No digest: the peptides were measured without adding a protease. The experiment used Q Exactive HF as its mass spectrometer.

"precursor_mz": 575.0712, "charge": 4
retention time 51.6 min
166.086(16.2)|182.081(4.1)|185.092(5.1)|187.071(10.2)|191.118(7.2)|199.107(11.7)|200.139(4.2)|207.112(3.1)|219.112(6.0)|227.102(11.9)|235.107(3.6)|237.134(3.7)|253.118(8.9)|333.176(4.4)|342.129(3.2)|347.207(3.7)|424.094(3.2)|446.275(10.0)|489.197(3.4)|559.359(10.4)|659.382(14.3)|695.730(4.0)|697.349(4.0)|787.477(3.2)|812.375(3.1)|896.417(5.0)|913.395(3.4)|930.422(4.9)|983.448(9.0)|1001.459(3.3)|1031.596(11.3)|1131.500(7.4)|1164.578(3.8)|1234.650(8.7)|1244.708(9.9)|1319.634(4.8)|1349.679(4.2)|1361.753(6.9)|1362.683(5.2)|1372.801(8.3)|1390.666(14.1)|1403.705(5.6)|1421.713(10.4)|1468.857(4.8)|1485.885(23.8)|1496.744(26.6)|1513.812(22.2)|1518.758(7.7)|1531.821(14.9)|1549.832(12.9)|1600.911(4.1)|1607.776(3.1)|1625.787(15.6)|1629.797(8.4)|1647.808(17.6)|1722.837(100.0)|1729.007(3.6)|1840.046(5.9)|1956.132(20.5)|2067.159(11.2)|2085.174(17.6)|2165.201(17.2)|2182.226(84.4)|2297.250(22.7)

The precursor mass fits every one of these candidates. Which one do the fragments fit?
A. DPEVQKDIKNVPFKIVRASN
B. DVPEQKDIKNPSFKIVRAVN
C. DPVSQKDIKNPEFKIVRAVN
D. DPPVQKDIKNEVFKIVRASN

Answer: A

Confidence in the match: almost certain, 99%
Explained peaks: 185.092 -> a2; 342.129 -> b3; 659.382 -> y6; 695.730 -> y18(3+); 697.349 -> b6; 787.477 -> y7; 812.375 -> b7; 1031.596 -> y9; 1244.708 -> y11; 1372.801 -> y12; 1468.857 -> y13-NH3; 1485.885 -> y13; 1600.911 -> y14; 1729.007 -> y15; 1840.046 -> y16-NH3; 1956.132 -> y17; 2067.159 -> y18-H2O; 2085.174 -> y18; 2165.201 -> b19; 2182.226 -> y19; 2297.250 -> precursor